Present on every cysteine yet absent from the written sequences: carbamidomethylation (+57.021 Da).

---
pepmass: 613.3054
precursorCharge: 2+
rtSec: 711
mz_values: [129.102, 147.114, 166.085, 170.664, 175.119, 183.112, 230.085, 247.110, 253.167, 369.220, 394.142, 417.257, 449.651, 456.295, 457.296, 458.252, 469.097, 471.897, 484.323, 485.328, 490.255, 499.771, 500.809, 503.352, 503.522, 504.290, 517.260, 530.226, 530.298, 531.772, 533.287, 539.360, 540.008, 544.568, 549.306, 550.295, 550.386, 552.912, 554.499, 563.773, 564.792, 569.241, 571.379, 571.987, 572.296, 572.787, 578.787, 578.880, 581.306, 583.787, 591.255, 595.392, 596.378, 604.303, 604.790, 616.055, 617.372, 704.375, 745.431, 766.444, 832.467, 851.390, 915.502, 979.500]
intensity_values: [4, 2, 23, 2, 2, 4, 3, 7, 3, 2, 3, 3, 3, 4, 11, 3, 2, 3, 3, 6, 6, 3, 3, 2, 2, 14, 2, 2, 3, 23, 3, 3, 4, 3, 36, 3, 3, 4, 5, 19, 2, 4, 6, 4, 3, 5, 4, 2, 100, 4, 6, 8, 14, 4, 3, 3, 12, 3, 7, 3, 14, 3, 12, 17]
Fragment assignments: 129.102 [y1-H2O], 147.114 [y1], 183.112 [b2-CH4SO], 247.110 [b2], 394.142 [b3], 417.257 [y3], 458.252 [y8-CH4SO 2+], 490.255 [y8 2+], 504.290 [y4], 531.772 [y9-CH4SO 2+], 563.773 [y9 2+], 581.306 [precursor-CH4SO 2+], 604.303 [precursor-H2O 2+], 604.790 [precursor-NH3 2+], 617.372 [y5], 745.431 [y6], 832.467 [y7], 915.502 [y8-CH4SO], 979.500 [y8]
Plausible peptides:
1. VM[+15.9949]M[+15.9949]SQLSNRK [0.99]
Molecular formula: C48H88N16O17S2
Error: +0.6 ppm
Backbone bonds with an ion: 8 of 9
Source protein: Uncharacterized protein (KIW84_030279, A0A9D5AZ73)
Position in protein: 173-182
Taxon: Pisum sativum

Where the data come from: The specimen is from Lathyrus oleraceus. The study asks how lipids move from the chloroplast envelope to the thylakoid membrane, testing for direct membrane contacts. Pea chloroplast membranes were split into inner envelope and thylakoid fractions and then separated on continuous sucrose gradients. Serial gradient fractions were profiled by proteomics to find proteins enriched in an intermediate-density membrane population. Sample details: material: chloroplast membrane fraction; extract: sucrose gradient membrane fraction, in-gel tryptic digest. Digested with trypsin. Recorded on Orbitrap Eclipse.